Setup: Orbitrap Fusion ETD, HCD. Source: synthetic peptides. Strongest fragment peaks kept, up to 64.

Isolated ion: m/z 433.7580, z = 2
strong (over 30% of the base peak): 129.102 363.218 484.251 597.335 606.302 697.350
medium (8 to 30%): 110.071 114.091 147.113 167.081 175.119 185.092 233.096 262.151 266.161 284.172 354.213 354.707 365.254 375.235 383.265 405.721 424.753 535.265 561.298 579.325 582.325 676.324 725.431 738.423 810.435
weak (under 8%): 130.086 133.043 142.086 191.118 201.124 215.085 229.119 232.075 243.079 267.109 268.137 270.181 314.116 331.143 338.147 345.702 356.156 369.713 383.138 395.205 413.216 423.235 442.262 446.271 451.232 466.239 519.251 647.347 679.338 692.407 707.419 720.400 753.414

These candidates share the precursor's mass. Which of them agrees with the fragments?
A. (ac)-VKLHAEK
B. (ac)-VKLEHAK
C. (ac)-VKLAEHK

(ac)-VKLAEHK, labeled C. Totals of matched b and y ions: 9 for A, 9 for B and 11 for C.

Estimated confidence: 0.85
Peak labels: 110.07: Imm-H, 114.09: a1, 129.10: y1-H2O, 130.09: y1-NH3, 142.09: b1, 147.11: y1, 266.16: y2-H2O, 270.18: b2, 284.17: y2, 338.15: AEH internal, 354.21: y6-H2O++, 354.71: y6-NH3++, 363.22: y6++, 365.25: b3-H2O, 383.27: b3, 395.21: y3-H2O, 413.22: y3, 424.75: p-H2O++, 442.26: KLAE internal, 451.23: LAEH internal, 466.24: y4-H2O, 484.25: y4, 579.33: y5-H2O, 597.34: y5, 692.41: a6, 707.42: y6-H2O, 720.40: b6, 725.43: y6